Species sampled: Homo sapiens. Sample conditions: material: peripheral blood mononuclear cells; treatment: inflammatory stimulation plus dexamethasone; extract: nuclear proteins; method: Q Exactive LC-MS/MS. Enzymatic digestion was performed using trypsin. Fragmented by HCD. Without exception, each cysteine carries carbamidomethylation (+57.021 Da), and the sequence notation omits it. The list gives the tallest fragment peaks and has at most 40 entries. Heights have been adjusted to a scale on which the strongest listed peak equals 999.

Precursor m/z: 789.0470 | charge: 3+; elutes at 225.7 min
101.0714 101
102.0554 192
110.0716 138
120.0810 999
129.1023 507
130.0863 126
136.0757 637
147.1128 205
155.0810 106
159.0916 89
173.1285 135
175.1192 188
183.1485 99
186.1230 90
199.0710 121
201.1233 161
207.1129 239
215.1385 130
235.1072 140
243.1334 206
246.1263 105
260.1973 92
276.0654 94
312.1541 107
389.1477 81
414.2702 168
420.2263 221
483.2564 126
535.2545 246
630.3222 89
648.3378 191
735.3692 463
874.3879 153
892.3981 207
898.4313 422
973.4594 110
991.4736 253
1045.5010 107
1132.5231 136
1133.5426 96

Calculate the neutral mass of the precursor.
With 1.00728 as the proton mass, (m/z − 1.00728) × 3 = 2364.119 Da.

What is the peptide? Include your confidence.
1. ESGKVFEDVLESFYSIDCIK, 0.99

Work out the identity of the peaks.
102.06 (a1); 120.08 (imm(F)); 129.10 (y1-H2O); 130.09 (y1-NH3); 136.08 (imm(Y)); 147.11 (y1); 173.13 (internal SI-CO); 186.12 (internal GK); 199.07 (b2-H2O); 201.12 (internal SI); 207.11 (internal SF-CO); 215.14 (internal LE-CO); 235.11 (internal SF); 243.13 (internal LE); 260.20 (y2); 276.07 (internal DC); 389.15 (internal IDC); 420.23 (y3); 483.26 (b5-H2O); 535.25 (y4); 630.32 (b6-H2O); 648.34 (b6); 735.37 (y6); 874.39 (b8-H2O); 892.40 (b8); 898.43 (y7); 973.46 (b17++); 991.47 (b9); 1045.50 (y8); 1132.52 (y9)